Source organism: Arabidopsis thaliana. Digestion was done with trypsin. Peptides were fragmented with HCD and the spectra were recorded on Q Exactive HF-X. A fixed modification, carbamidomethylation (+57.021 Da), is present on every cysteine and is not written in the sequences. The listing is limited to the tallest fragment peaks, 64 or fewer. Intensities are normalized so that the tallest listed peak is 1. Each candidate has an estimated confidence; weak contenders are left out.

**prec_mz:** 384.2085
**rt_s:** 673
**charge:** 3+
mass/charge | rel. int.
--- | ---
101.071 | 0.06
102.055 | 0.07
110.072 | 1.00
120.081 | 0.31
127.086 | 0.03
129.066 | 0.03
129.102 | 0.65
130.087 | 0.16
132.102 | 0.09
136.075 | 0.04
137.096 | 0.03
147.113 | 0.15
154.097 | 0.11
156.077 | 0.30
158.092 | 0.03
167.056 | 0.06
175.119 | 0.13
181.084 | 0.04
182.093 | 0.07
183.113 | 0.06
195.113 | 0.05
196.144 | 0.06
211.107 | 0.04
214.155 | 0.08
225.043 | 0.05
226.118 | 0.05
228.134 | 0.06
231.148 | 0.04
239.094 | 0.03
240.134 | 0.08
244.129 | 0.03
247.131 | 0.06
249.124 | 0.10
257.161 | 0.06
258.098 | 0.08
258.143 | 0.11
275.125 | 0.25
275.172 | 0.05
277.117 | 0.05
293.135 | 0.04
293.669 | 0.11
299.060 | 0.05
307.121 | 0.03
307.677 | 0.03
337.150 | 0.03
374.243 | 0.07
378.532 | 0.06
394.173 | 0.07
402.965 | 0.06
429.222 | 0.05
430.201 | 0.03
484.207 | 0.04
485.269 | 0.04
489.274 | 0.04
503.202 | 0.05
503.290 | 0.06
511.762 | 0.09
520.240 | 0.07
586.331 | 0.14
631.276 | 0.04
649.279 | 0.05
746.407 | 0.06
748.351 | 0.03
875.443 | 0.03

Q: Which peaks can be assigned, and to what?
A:
m/z 129.102: y1-H2O+
m/z 120.081: imm. F
m/z 130.087: y1-NH3+
m/z 147.113: y1+
m/z 258.143: y2-NH3+
m/z 511.762: y8++
m/z 102.055: imm. E
m/z 520.240: b4+
m/z 374.243: y3+
m/z 503.290: y4+
m/z 746.407: y6+
m/z 257.161: y2-H2O+
m/z 101.071: imm. Q
m/z 378.532: precursor-NH3+++
m/z 275.172: y2+
m/z 429.222: y7-H2O++
m/z 485.269: y4-H2O+
m/z 307.677: y5-NH3++
m/z 875.443: y7+

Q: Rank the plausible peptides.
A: KFEDKEVQK (confidence 0.99)

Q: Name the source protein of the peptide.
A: Heat shock 70 kDa protein BIP1 (BIP1, Q9LKR3), residues 108 to 116; number of other genes with the same peptide: 4.

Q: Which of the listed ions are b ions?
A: b4.

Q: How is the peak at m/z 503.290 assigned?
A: That peak, m/z 503.290, is y4+: the last 4 residues (EVQK), charge 1+.

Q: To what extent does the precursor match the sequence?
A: Compared with the calculated m/z (384.2083), the error amounts to +0.6 ppm.